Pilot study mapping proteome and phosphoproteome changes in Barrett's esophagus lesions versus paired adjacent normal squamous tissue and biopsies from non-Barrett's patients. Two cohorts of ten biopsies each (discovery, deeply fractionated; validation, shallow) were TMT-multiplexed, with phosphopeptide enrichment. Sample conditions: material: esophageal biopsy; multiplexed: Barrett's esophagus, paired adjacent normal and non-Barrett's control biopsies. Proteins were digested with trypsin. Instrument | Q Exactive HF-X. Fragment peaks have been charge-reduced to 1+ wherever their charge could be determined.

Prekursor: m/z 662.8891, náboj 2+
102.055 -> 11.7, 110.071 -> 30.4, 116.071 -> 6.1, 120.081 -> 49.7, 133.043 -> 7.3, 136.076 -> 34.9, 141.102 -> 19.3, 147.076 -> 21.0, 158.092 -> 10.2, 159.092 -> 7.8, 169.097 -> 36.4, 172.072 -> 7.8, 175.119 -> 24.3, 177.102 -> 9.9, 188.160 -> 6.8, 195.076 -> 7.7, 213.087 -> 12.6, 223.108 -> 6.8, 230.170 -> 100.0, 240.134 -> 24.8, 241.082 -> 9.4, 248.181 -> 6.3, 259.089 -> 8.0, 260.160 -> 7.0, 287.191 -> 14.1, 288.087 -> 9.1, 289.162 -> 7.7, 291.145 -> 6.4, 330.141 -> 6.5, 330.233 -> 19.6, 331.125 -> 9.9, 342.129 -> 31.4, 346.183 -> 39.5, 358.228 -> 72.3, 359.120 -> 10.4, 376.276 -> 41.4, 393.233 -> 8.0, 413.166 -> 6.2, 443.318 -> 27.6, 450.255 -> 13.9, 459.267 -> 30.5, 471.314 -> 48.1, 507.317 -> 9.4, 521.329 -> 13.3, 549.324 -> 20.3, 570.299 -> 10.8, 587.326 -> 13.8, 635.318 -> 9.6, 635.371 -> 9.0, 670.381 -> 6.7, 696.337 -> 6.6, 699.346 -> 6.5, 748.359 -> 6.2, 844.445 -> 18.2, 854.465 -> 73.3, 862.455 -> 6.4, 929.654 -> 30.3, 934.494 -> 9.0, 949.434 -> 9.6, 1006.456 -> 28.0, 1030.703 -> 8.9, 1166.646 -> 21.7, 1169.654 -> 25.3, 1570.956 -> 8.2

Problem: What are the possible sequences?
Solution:
1. (+229.16)-GAIPSYMK(+229.16): 0.99

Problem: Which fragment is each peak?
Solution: cleaved tag at 230.170; y5 at 854.465; b2 at 358.228; b3 at 471.314; y1 at 376.276; Imm-Y at 136.076; a3 at 443.318; a2 at 330.233; b1 at 287.191; y2 at 507.317; y3 at 670.381

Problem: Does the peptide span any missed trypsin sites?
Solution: None present.

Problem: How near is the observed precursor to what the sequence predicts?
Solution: The calculated m/z is 662.8886, so the error is +0.8 ppm.

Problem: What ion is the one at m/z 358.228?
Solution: What appears at m/z 358.228 is b2, namely the first 2 residues (GA), charge 1+.